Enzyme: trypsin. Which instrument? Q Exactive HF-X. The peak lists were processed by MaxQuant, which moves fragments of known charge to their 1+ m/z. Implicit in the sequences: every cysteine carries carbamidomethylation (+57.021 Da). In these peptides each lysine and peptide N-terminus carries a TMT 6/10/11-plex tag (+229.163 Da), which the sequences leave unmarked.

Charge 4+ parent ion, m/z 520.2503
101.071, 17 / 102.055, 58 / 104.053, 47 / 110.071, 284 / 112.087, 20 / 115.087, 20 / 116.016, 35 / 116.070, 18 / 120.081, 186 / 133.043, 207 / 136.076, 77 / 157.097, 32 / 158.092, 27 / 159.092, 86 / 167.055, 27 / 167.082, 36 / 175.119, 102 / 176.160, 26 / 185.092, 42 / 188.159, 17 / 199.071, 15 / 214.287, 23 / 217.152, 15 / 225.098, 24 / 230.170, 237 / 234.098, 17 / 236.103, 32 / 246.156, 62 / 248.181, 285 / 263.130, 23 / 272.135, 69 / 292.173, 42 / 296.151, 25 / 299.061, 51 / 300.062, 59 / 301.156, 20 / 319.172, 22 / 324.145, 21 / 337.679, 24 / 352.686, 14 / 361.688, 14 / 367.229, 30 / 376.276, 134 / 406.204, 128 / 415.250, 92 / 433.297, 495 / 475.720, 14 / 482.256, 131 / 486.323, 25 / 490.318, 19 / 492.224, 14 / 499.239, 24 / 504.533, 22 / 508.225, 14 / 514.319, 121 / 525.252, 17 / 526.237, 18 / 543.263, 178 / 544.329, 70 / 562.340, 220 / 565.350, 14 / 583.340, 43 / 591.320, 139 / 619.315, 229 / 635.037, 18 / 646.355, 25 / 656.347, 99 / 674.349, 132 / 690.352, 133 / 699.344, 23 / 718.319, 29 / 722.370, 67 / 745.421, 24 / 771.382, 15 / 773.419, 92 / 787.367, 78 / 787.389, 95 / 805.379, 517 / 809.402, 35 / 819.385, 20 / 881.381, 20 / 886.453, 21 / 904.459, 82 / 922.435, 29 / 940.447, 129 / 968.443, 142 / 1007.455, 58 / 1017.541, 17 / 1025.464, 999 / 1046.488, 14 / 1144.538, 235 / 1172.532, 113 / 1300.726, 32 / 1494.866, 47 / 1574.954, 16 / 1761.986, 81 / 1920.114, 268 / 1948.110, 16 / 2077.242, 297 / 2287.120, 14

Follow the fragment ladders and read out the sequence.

Precursor: m/z 520.2503; charge: 4+; neutral mass: 2076.972 Da.

y ladder as read from the C-terminus, with water plus a proton (19.018) as the base:
y1 376.276: +357.258 = K(+229.16)
y2 433.297: +57.021 = G
y3 562.340: +129.043 = E
y4 722.370: +160.030 = C(+57.02)
y5 809.402: +87.032 = S
Subtract the last y ion from the whole peptide (MH+): 1268.58 = residues left unassigned

The b series is read from the N-terminus and starts from a proton (1.007):
b1 367.229: +366.222 = H with the terminal +229.16
b2 482.256: +115.027 = D
b3 619.315: +137.059 = H
b4 690.352: +71.037 = A
b5 805.379: +115.027 = D
b6 968.443: +163.064 = Y
b7 1025.464: +57.021 = G
b8 1172.532: +147.068 = F

From b 1172.532, y 809.402 and the neutral mass: 97.05 = P

The match is the peptide HDHADYGFPSCEGK. Its calculated mass is 2076.973 Da.

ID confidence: high, 99%
Ions assigned: 102.055 = Imm-E, 110.071 = Imm-H, 120.081 = Imm-F, 133.043 = Imm-C(cam), 136.076 = Imm-Y, 157.097 = int(PS-CO), 167.082 = int(PS-H2O), 185.092 = int(PS), 217.152 = y2²⁺, 230.170 = intact tag, 301.156 = b3-H2O²⁺, 352.686 = y4-H2O²⁺, 361.688 = y4²⁺, 367.229 = b1, 376.276 = y1, 433.297 = y2, 475.720 = b6-H2O²⁺, 482.256 = b2, 544.329 = y3-H2O, 562.340 = y3, 591.320 = a3, 619.315 = b3, 690.352 = b4, 722.370 = y4, 787.367 = b5-H2O, 805.379 = b5, 809.402 = y5, 940.447 = a6, 968.443 = b6, 1007.455 = b7-H2O, 1025.464 = b7, 1144.538 = a8, 1172.532 = b8